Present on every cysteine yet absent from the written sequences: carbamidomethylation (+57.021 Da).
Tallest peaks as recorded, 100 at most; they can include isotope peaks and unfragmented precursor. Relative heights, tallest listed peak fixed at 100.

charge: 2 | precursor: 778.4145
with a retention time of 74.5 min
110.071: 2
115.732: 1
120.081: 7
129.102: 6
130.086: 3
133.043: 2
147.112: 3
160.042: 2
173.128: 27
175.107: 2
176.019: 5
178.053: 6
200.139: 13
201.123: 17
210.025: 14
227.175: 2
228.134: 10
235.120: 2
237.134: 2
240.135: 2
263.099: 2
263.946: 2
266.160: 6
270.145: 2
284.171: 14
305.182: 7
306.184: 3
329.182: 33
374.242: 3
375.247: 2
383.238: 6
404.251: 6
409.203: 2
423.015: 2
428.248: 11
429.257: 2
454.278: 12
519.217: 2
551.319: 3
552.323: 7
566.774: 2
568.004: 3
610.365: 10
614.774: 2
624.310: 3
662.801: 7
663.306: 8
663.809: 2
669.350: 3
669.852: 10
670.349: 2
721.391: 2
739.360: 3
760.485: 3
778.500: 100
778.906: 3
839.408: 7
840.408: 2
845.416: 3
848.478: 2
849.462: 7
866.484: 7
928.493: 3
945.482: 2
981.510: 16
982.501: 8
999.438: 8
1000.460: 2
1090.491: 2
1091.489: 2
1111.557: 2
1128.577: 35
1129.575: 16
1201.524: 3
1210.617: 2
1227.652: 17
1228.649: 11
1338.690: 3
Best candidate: SIQVFDQQGVAVHK (0.99)
Formula: C69H110N20O21 | Explained intensity: 52% | Bonds covered: 10 of 13 | Organism: Pseudomonas aeruginosa | Observed mass: 1554.814 Da | Order not shown by the fragments: S1-I2, G9-V10
Peak identities: 110.071 -> H immonium, 120.081 -> F immonium, 129.102 -> y1-H2O+, 130.086 -> y1-NH3+, 147.112 -> y1+, 173.128 -> a2+, 200.139 -> internal QV-CO, 201.123 -> b2+, 228.134 -> internal QV, 237.134 -> internal VH, 266.160 -> y2-H2O+, 284.171 -> y2+, 329.182 -> b3+, 383.238 -> y3+, 428.248 -> b4+, 454.278 -> y4+, 519.217 -> internal FDQQ, 610.365 -> y6+, 669.350 -> y12-H2O++, 721.391 -> y7-NH3+, 849.462 -> y8-NH3+, 866.484 -> y8+, 981.510 -> y9+, 1111.557 -> y10-NH3+, 1128.577 -> y10+, 1129.575 -> y10+ isotope, 1210.617 -> y11-NH3+, 1227.652 -> y11+, 1228.649 -> y11+ isotope

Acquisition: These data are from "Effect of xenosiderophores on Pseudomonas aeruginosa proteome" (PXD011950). Biological source: Pseudomonas aeruginosa PAO1. Sample details: strain: PAO1; material: cell lysate; medium: iron-starvation medium. Proteins were subjected to digestion with trypsin. Instrument of acquisition: Q Exactive.